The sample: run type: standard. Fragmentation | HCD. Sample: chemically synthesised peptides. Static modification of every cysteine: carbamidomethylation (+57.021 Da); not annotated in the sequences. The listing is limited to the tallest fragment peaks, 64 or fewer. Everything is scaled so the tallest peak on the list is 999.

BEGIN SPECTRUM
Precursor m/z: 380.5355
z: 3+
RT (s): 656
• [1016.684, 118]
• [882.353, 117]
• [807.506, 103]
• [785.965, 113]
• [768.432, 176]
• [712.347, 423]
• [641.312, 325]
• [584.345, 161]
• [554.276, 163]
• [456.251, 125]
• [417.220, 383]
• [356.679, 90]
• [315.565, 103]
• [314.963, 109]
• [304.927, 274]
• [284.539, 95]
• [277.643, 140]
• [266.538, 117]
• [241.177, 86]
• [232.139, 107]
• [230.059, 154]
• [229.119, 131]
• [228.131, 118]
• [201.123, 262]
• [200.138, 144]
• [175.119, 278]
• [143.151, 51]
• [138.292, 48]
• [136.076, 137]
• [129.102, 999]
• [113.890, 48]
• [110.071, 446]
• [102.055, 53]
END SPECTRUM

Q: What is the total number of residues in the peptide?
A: 11 residues long.

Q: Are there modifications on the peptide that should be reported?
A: None.

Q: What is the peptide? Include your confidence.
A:
  VEAKASHGQGR (high, 99%)

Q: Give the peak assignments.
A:
175.12,y1
232.14,y2
417.22,y4
554.28,y5
277.64,y5++
641.31,y6
712.35,y7
356.68,y7++
456.25,y9++
229.12,b2
201.12,a2
200.14,internal AK
102.06,imm(E)
110.07,imm(H)